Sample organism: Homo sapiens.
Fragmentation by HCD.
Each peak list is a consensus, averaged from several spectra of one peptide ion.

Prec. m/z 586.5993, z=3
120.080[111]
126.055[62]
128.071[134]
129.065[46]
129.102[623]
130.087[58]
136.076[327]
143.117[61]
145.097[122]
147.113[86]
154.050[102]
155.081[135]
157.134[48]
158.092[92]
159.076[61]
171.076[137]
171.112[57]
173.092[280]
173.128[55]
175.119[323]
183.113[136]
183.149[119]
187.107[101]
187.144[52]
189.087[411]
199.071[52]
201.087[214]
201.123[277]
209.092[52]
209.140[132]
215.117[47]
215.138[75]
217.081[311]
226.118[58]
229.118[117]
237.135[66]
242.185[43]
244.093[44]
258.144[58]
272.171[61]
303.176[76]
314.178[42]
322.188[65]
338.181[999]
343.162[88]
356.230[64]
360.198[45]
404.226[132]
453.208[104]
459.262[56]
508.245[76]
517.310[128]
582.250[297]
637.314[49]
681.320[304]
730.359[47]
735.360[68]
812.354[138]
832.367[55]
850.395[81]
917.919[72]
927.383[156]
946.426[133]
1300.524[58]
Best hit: SELKNMQDMVEDYR, confident
Calculated monoisotopic mass: 1756.7760 Da
Matched intensity: 49%
Cleavages seen: 9 of 13
Species: Homo sapiens
Order not fixed by the main ion series: S1-E2, L3-K4, N5-Q7
What each peak is:
120.080[111] none
126.055[62] none
128.071[134] none
129.065[46] none
129.102[623] none
130.087[58] none
136.076[327] immonium Y
143.117[61] none
145.097[122] none
147.113[86] none
154.050[102] none
155.081[135] none
157.134[48] none
158.092[92] y1-NH3
159.076[61] none
171.076[137] none
171.112[57] none
173.092[280] none
173.128[55] none
175.119[323] y1
183.113[136] none
183.149[119] none
187.107[101] none
187.144[52] none
189.087[411] a2
199.071[52] b2-H2O
201.087[214] none
201.123[277] int VE-CO
209.092[52] none
209.140[132] none
215.117[47] none
215.138[75] none
217.081[311] b2
226.118[58] none
229.118[117] int VE
237.135[66] none
242.185[43] int LK
244.093[44] int QD
258.144[58] none
272.171[61] none
303.176[76] none
314.178[42] none
322.188[65] none
338.181[999] y2
343.162[88] none
356.230[64] int LKN
360.198[45] none
404.226[132] none
453.208[104] y3
459.262[56] none
508.245[76] none
517.310[128] none
582.250[297] y4
637.314[49] none
681.320[304] y5
730.359[47] none
735.360[68] none
812.354[138] y6
832.367[55] none
850.395[81] none
917.919[72] none
927.383[156] y7
946.426[133] b8
1300.524[58] y10